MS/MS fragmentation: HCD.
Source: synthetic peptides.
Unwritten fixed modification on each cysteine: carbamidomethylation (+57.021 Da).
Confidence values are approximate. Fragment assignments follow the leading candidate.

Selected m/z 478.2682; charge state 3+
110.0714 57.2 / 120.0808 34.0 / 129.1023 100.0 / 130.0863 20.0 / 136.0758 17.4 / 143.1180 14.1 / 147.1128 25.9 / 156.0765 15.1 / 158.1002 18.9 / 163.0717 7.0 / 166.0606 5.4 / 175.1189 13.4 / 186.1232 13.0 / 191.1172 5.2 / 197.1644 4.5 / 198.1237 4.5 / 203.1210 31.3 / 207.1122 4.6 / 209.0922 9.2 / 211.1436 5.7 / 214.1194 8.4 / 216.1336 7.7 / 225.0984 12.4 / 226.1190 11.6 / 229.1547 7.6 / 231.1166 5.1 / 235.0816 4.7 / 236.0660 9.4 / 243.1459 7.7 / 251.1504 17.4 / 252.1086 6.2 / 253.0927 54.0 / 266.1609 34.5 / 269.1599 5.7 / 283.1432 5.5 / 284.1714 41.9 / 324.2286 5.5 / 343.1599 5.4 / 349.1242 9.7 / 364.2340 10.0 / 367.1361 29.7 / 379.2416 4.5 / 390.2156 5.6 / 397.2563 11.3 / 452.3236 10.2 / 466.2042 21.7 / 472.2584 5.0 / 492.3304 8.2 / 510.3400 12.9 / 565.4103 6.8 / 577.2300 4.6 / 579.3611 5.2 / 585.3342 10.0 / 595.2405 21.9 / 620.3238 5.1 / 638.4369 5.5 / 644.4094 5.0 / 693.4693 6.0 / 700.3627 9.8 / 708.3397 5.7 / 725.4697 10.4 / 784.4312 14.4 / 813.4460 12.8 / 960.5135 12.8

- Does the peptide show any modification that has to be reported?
  No reportable modification.

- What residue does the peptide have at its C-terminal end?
  That is lysine (K).

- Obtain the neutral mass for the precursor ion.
  A neutral mass of 1431.783 Da follows from (m/z − 1.00728) × 3.

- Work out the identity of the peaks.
  147.1128 y1, 284.1714 y2, 397.2563 y3, 510.3400 y4, 638.4369 y5, 725.4697 y6, 253.0927 b2, 367.1361 b3, 466.2042 b4, 129.1023 y1-H2O, 130.0863 y1-NH3, 266.1609 y2-H2O, 492.3304 y4-H2O, 235.0816 b2-H2O, 349.1242 b3-H2O, 225.0984 a2, 343.1599 int. NVE, 364.2340 int. LLH, 110.0714 imm. H

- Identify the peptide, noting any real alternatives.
  1. DHNVELSKLLHK (secure)
Probable co-eluting peptide: MVNKFLDSTLHK, 3+, precursor 478.26. Ions: 231.1166 b2, 585.3342 y5, 620.3238 b5, 700.3627 y6, 813.4460 y7, 960.5135 y8